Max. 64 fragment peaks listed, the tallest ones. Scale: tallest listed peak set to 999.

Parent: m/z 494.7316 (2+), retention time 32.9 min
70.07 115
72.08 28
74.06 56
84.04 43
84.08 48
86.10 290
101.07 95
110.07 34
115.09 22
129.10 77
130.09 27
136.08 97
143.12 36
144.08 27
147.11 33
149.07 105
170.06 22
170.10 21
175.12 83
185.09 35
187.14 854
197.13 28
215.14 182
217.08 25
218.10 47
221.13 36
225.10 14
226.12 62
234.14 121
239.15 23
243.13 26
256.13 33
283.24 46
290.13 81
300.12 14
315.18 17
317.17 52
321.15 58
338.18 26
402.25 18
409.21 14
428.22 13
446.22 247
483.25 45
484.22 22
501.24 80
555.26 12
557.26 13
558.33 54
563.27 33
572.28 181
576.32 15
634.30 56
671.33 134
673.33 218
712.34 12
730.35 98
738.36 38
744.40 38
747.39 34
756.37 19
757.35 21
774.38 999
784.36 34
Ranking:
#1 WMPQPDSK: 99%
PTMs: none
Error: +0.2 ppm
Matched intensity: 20%
Bond coverage: 4 of 7
Fragment matches: {"70.07": "imm(P)", "84.04": "imm(Q-NH3)", "84.08": "imm(K-NH3)", "101.07": "imm(Q)", "129.10": "y1-H2O+", "130.09": "y1-NH3+", "147.11": "y1+", "234.14": "y2+", "290.13": "a2+", "300.12": "b2-H2O+", "428.22": "y4-H2O+", "446.22": "y4+", "557.26": "y5-NH3+", "671.33": "y6+", "784.36": "y7-H2O+"}

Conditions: The specimen is from Schistosoma mansoni. The digesting enzyme was trypsin. MS/MS acquired on Q Exactive HF.